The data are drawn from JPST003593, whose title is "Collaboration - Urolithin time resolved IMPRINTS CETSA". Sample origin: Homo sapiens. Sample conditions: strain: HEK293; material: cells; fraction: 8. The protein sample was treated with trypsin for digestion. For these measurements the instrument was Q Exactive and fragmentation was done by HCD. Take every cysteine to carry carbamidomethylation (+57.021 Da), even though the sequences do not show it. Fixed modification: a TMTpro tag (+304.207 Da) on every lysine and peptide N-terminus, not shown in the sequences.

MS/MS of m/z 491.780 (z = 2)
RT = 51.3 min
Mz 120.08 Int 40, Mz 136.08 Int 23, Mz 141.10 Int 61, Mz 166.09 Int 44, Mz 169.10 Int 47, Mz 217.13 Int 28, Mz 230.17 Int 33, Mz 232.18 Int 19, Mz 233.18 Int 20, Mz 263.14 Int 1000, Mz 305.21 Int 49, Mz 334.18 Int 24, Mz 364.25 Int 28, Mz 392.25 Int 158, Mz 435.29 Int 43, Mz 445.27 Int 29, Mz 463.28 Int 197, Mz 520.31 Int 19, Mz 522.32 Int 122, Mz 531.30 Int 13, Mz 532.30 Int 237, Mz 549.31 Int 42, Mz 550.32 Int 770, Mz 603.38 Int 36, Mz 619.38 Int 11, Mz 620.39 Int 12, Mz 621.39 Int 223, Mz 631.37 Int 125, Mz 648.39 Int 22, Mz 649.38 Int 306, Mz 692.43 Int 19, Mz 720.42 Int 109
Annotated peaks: 166.09: y1; 263.14: y2; 334.18: y3; 392.25: b1; 463.28: b2; 550.32: b3; 649.38: b4; 720.42: b5; 445.27: b2-H2O; 532.30: b3-H2O; 631.37: b4-H2O; 364.25: a1; 435.29: a2; 522.32: a3; 621.39: a4; 692.43: a5; 141.10: int. AP-CO; 169.10: int. AP; 120.08: immonium F; 305.21: tag ion
Sequences that fit:
1. SASVAPF | 0.99
Modified residues: only the fixed ones | Elemental formula: C39[13C]7H72N8[15N]2O13 | Monoisotopic mass: 981.5456 Da | Explained intensity: 93% | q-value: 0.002 | From protein: Nuclear pore complex protein Nup153 (NUP153, P49790) | Residues whose order the peaks leave open: none